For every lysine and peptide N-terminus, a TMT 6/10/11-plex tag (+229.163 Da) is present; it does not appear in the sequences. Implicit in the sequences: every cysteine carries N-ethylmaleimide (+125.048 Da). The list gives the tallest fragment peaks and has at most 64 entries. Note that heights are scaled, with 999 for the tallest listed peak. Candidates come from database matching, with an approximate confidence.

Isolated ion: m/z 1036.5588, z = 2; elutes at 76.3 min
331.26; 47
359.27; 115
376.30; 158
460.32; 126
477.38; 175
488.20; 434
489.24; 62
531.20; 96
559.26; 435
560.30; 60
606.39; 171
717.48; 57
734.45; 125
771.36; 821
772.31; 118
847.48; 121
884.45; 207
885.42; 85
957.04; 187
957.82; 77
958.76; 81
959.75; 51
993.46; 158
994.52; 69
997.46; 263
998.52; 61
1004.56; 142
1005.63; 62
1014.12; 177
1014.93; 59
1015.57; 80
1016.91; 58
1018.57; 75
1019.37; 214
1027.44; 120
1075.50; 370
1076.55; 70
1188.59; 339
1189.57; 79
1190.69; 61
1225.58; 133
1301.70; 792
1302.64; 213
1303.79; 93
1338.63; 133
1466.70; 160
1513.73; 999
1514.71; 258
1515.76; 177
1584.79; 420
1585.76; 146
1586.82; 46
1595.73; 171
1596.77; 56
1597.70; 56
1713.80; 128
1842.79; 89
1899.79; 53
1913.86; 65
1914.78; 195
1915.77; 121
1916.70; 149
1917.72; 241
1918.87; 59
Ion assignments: 331.26 is a1, 359.27 is b1, 376.30 is y1, 460.32 is a2 or y2-NH3, 477.38 is y2, 488.20 is b2, 489.24 is b2 13C, 531.20 is a3, 559.26 is b3, 560.30 is b3 13C, 606.39 is y3, 717.48 is y4-NH3, 734.45 is y4, 771.36 is b5, 772.31 is b5 13C, 847.48 is y5, 884.45 is b6, 885.42 is b6 13C, 997.46 is b7, 998.52 is b7 13C, 1027.44 is precursor-H2O^2, 1075.50 is y6, 1076.55 is y6 13C, 1188.59 is y7, 1189.57 is y7 13C, 1225.58 is b8, 1301.70 is y8, 1302.64 is y8 13C, 1338.63 is b9, 1466.70 is b10, 1513.73 is y10, 1514.71 is y10 13C, 1584.79 is y11, 1585.76 is y11 13C, 1595.73 is b11, 1596.77 is b11 13C, 1713.80 is y12
Hits:
- EEAPDILCLQETK, very high
Modifications: only the fixed ones
Elemental formula: C85[13C]8H152N18[15N]2O30S
Theoretical neutral mass: 2071.0913 Da
Precursor mass error: +5.7 ppm
Cleavages seen: 11 of 12
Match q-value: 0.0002
From protein: DNA repair nuclease/redox regulator APEX1 (Apex1, P28352)
Residues: 85-97
Organism: Mus musculus

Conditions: The biological source of the sample is Mus musculus. Protease for the digest: trypsin. The peptide ions were fragmented by CID; the mass spectrometer was LTQ Orbitrap Velos. Fragments were measured at unit resolution, so match them within 0.5 m/z.